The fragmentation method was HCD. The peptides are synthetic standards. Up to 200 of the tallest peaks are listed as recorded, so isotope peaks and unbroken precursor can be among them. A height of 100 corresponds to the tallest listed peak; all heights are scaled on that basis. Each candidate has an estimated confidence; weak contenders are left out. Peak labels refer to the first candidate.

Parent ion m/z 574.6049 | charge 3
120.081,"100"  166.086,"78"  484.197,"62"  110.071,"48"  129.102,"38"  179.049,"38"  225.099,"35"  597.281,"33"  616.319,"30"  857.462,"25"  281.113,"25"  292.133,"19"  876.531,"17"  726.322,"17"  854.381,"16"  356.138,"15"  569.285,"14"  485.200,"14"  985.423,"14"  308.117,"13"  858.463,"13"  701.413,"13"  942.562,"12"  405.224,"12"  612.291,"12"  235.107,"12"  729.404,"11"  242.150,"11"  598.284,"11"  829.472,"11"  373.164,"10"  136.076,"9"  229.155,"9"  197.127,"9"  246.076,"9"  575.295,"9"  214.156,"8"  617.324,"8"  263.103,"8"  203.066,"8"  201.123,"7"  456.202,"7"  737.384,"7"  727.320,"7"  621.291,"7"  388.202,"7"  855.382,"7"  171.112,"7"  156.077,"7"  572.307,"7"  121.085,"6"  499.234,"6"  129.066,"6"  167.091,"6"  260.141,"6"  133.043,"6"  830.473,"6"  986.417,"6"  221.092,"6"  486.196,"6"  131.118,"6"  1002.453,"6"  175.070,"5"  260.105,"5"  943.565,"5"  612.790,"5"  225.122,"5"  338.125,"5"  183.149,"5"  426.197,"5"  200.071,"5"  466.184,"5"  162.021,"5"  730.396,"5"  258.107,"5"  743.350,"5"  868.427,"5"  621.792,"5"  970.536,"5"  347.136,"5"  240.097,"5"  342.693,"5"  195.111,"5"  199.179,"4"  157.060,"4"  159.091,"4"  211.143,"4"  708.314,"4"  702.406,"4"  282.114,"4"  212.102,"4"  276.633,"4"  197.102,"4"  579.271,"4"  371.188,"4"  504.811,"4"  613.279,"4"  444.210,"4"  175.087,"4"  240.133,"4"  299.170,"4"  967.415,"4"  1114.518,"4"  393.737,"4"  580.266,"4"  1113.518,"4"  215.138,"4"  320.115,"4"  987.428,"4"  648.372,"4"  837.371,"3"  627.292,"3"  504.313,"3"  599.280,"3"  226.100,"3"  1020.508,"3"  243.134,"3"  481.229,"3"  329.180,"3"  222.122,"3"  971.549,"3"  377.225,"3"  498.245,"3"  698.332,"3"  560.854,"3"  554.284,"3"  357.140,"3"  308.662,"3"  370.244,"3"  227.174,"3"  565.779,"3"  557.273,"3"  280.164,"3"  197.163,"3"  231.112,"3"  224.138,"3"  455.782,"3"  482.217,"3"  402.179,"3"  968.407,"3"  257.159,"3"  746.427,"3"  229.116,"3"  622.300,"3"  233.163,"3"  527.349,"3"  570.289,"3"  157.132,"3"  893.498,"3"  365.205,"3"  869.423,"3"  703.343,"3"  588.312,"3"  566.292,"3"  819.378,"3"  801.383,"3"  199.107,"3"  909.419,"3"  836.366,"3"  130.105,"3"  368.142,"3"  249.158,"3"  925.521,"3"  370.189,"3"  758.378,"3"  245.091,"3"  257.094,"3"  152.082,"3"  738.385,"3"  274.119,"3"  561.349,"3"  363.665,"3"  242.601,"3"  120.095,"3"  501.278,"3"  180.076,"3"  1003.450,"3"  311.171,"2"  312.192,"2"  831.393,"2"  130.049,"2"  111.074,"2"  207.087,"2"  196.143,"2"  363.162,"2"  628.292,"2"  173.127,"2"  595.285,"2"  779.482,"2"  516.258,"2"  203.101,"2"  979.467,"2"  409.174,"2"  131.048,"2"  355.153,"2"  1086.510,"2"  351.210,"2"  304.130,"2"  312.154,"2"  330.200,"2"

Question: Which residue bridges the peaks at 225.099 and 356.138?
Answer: Spacing 131.039 -> methionine (M), residue mass 131.040.

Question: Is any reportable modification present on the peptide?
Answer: No.

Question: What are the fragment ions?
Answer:
110.071: imm H
111.074: imm H isotope
120.081: imm F
121.085: imm F isotope
166.086: y1
167.091: y1 isotope
173.127: int LS-CO
175.070: int SD-CO
197.102: a2
201.123: int LS
203.066: int SD
207.087: b2-H2O
214.156: int QI-CO
215.138: int IE-CO
225.099: b2
225.122: int IE-H2O
226.100: b2 isotope
240.097: int EQ-H2O
242.150: int QI
242.601: b4 2+
243.134: int IE
257.159: int KQ
258.107: int EQ
260.105: int MQ
260.141: int MK
263.103: y2-H2O
281.113: y2
282.114: y2 isotope
311.171: int QLS-H2O
329.180: int QLS
338.125: b3-H2O
347.136: int SMQ
355.153: b6-NH3 2+
356.138: b3
357.140: b3 isotope
363.665: b6 2+
368.142: y3
370.244: int KQL
388.202: int QMK
444.210: int QLSD
456.202: a4
466.184: b4-H2O
481.229: y4
484.197: b4
485.200: b4 isotope
516.258: int QMKQ
569.285: a5
570.289: a5 isotope
579.271: b5-H2O
597.281: b5
598.284: b5 isotope
612.291: b10-H2O 2+
612.790: b10-H2O 2+ isotope
621.291: b10 2+
621.792: b10 2+ isotope
698.332: a6
708.314: b6-H2O
726.322: b6
727.320: b6 isotope
737.384: y6
738.385: y6 isotope
836.366: b7-H2O
854.381: b7
855.382: b7 isotope
868.427: y7
869.423: y7 isotope
967.415: b8-H2O
985.423: b8
1113.518: b9
1114.518: b9 isotope

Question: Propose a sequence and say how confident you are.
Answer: HSMQIEQMKQLSDF, high

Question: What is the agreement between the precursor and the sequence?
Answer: Theoretical m/z 574.6044; mass error +0.9 ppm.

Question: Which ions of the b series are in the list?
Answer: b2, b3, b4, b5, b6, b7, b8, b9 and b10.